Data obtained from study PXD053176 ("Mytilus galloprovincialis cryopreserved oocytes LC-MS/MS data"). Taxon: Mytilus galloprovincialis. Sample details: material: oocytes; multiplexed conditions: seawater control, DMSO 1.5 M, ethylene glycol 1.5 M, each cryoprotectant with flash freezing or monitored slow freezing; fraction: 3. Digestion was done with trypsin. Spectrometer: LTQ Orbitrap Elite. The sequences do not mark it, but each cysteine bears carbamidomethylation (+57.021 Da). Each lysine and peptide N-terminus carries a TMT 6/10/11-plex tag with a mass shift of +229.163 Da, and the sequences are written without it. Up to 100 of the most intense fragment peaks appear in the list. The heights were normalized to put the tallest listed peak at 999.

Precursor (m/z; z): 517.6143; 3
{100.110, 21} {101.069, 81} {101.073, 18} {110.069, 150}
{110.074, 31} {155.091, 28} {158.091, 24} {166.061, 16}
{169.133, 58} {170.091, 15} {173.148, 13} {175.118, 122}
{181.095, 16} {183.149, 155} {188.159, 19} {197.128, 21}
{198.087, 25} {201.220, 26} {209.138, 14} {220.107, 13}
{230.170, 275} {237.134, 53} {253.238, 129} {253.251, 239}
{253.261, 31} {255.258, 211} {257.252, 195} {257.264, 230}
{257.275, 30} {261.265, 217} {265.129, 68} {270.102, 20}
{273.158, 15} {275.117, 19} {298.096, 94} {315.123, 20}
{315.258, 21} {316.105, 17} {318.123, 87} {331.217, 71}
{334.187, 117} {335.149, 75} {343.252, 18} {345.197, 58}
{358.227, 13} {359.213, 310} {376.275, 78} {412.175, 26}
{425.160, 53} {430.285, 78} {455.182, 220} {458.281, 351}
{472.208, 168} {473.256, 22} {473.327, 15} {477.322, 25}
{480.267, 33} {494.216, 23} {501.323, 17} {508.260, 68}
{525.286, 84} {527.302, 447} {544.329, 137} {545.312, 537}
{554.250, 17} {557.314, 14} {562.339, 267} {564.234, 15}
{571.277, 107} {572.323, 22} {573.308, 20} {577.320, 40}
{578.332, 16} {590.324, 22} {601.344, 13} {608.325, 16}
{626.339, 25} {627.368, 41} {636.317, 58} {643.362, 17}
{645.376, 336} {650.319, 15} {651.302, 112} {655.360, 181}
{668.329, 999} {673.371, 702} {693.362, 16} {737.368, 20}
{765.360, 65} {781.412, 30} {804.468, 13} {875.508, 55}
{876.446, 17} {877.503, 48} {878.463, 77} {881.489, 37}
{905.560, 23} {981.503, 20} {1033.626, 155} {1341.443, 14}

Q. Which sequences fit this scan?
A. EVSQPIPVHCR
Estimated confidence: high, 99%

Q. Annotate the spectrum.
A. imm. H (110.069), y1-NH3 (158.091), PV-CO internal (169.133), y1 (175.118), PV internal (197.128), VH-CO internal (209.138), cleaved tag (230.170), VH internal (237.134), HC-CO internal (270.102), HC internal (298.096), y2-NH3 (318.123), a1 (331.217), PVH internal (334.187), y2 (335.149), b1 (359.213), a2 (430.285), y3-NH3 (455.182), b2 (458.281), y3 (472.208), PVHC internal (494.216), b3-H2O (527.302), b3 (545.312), y4-NH3 (554.250), y4 (571.277), a4 (645.376), y5-NH3 (651.302), b4-H2O (655.360), y5 (668.329), b4 (673.371), y6 (781.412), y7 (878.463)

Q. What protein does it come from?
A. Nuclear pore complex protein Nup210 (MGAL_10B008439, A0A8B6F7I0), residues 701 to 711; it is shared, with other genes numbering 1.

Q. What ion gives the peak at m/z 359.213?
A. What appears at m/z 359.213 is b1, namely the first residue (E), charge 1+.